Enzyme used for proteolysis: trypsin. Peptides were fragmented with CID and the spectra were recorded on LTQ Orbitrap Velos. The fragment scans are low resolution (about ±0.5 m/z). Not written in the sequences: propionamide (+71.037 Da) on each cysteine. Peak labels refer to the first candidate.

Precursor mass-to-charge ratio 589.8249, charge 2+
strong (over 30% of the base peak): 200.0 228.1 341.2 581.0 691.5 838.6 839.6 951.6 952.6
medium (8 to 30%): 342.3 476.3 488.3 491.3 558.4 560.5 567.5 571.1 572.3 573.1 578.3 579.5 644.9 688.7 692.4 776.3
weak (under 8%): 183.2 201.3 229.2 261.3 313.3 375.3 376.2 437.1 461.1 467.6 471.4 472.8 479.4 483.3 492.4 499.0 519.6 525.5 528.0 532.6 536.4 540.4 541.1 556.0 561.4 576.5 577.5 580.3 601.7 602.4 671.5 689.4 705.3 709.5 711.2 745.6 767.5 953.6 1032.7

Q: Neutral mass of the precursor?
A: By the relation M = (m/z − 1.00728) × 2, M is 1177.635 Da.

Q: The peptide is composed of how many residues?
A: 10 residues.

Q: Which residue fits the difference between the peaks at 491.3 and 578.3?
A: For a gap of 87.0, the match is serine (S), with residue mass 87.0.

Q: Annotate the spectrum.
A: y4+ 491.3 | y5+ 578.3 | y6+ 691.5 | y7+ 838.6 | y8+ 951.6 | y8++ 476.3 | b2+ 228.1 | b3+ 341.2 | b4+ 488.3 | b6+ 688.7 | b9+ 1032.7 | y5-H2O+ 560.5 | b4-NH3+ 471.4 | b6-NH3+ 671.5 | a2+ 200.0 | a3+ 313.3 | precursor-H2O++ 581.0 | y4+ 13C 492.4 | y5+ 13C 579.5 | y6+ 13C 692.4 | y7+ 13C 839.6 | y8+ 13C 952.6

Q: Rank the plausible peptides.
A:
1. NIIFLSDQTK | confident

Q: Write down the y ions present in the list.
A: y4, y5, y6, y7 and y8.